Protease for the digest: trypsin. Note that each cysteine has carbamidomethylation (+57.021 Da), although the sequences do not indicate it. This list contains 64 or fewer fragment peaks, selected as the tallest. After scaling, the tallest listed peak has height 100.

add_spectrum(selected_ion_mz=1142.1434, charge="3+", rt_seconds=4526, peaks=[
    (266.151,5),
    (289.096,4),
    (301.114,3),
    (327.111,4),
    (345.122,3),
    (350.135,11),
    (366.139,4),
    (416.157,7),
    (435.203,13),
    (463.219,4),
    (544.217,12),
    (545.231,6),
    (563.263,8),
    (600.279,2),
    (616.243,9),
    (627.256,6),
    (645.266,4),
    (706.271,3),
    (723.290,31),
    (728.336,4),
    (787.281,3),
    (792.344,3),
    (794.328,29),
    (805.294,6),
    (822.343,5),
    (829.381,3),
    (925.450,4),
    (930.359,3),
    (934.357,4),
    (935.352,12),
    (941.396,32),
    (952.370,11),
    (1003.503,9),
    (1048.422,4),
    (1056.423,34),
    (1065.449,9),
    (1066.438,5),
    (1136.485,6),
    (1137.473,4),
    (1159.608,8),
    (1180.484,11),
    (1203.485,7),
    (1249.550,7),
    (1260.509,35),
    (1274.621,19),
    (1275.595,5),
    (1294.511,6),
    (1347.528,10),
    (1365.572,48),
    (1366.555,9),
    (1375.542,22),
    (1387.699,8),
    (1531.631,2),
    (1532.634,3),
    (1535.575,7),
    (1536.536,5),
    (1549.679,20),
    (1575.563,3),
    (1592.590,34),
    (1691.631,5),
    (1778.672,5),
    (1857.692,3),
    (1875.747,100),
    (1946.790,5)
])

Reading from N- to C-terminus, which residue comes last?
K, that is, lysine.

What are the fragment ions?
435.20 → y3
563.26 → y4
723.29 → y5
794.33 → y6
941.40 → y7
1056.42 → y8
1203.49 → y9
1260.51 → y10
1375.54 → y11
1535.58 → y12
1592.59 → y13
1778.67 → y15
1875.75 → y16
1946.79 → y17
1048.42 → y27^3+
600.28 → b6
728.34 → b7
829.38 → b8
1136.49 → b10
1249.55 → b11
1549.68 → b14
706.27 → y5-17
1575.56 → y13-17
1532.63 → b14-17
289.10 → CQ internal
301.11 → DNA internal
327.11 → PSC-18 internal
345.12 → PSC internal
416.16 → PSCA internal
544.22 → PSCAQ internal
616.24 → PSVGCD internal
645.27 → PSCAQT internal

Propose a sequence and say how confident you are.
AIPSCAQTCFIDNAPSVGCDGFDFACQCQK [0.99]